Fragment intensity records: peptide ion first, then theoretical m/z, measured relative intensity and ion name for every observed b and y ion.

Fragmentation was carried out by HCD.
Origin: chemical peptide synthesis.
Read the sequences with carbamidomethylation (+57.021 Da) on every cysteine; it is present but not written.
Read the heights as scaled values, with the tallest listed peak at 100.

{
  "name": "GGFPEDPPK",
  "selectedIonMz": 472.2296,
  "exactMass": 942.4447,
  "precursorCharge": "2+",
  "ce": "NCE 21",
  "Mz": [244.166,262.119,341.218,341.674,359.171,415.208,456.245,585.288,603.241,682.341,829.409],
  "I": [2,19,43,77,1,20,3,4,8,100,1],
  "annotation": ["y2","b3","y3","y6²⁺","b4","y7²⁺","y4","y5","b6","y6","y7"]
}

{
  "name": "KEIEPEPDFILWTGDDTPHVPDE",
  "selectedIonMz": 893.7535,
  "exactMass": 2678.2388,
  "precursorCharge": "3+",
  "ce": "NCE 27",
  "Mz": [148.060,258.145,263.087,360.140,371.229,459.209,469.727,500.271,543.261,591.749,596.267,597.324,599.803,656.345,684.789,693.320,726.367,741.331,749.385,794.368,799.909,828.419,909.395,938.447,1024.422,1081.443,1085.515,1111.026,1182.491,1198.599,1311.683,1368.570,1481.654],
  "I": [6,5,4,74,11,12,7,46,48,9,10,5,32,34,30,53,41,9,35,23,20,5,16,32,20,100,77,4,70,70,54,23,6],
  "annotation": ["y1","b2","y2","y3","b3","y4","b8²⁺","b4","b9²⁺","y11²⁺","y5","b5","b10²⁺","b11²⁺","y12²⁺","y6","b6","y13²⁺","b12²⁺","y7","b13²⁺","b14²⁺","y8","b8","y9","y10","b9","b19²⁺","y11","b10","b11","y12","y13"]
}

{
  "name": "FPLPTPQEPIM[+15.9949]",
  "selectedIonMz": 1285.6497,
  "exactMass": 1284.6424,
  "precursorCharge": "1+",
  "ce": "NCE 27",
  "Mz": [166.053,245.128,279.137,358.213,376.190,455.265,505.233,556.313,730.344,781.424,831.392,910.467,928.444,1007.520,1041.529,1120.604,1138.581],
  "I": [2,3,3,2,35,3,9,12,100,15,4,91,74,3,11,29,9],
  "annotation": ["y1","b2","y2","b3","y3","b4","y4","b5","y6","b7","y7","b8","y8","b9","y9","b10","y10"]
}

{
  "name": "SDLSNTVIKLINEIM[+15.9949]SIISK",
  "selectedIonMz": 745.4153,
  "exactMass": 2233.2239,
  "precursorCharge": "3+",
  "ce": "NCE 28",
  "Mz": [147.113,203.066,234.145,316.150,347.229,347.694,403.182,404.236,460.313,479.764,517.225,525.779,536.306,547.345,582.321,592.848,618.273,649.869,694.380,702.910,714.391,717.341,759.452,807.464,808.986,830.425,859.510,916.532,936.507,958.520,960.048,1016.590,1050.550,1071.604,1074.103,1163.634,1184.688,1276.718,1404.813,1517.897],
  "I": [7,41,32,41,24,1,24,6,5,8,5,8,7,16,2,2,11,2,40,26,8,9,49,28,35,11,40,56,20,9,100,25,65,27,2,13,6,11,5,2],
  "annotation": ["y1","b2","y2","b3","y3","y6²⁺","b4","y7²⁺","y4","b9²⁺","b5","y9²⁺","b10²⁺","y5","y10²⁺","b11²⁺","b6","b12²⁺","y6","y12²⁺","b13²⁺","b7","y13²⁺","y7","y14²⁺","b8","y15²⁺","y16²⁺","y8","b9","y17²⁺","y18²⁺","y9","b10","y19²⁺","y10","b11","y11","y12","y13"]
}

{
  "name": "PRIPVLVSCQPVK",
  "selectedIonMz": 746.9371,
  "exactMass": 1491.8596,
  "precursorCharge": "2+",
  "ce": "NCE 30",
  "Mz": [147.113,254.161,343.234,367.245,563.366,575.824,624.350,673.884,676.450,718.355,775.519,862.551,1126.629,1150.640,1346.761],
  "I": [40,30,100,20,10,40,10,10,30,30,50,10,20,90,10],
  "annotation": ["y1","b2","y3","b3","b5","b10²⁺","b11²⁺","b12²⁺","b6","y6","b7","b8","y10","b10","b12"]
}

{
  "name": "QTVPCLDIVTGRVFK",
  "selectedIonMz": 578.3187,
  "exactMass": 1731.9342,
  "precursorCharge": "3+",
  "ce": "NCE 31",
  "Mz": [147.113,230.114,294.181,329.182,354.214,403.748,460.290,517.803,574.345,586.265,606.372,654.361,702.887,707.420,752.421,806.488,814.376,919.572,1034.599,1147.683,1307.714],
  "I": [5,8,4,3,5,5,6,3,4,2,14,14,100,44,12,33,3,12,12,9,3],
  "annotation": ["y1","b2","y2","b3","y6²⁺","y7²⁺","y8²⁺","y9²⁺","y10²⁺","b5","y5","y11²⁺","y12²⁺","y6","y13²⁺","y7","b7","y8","y9","y10","y11"]
}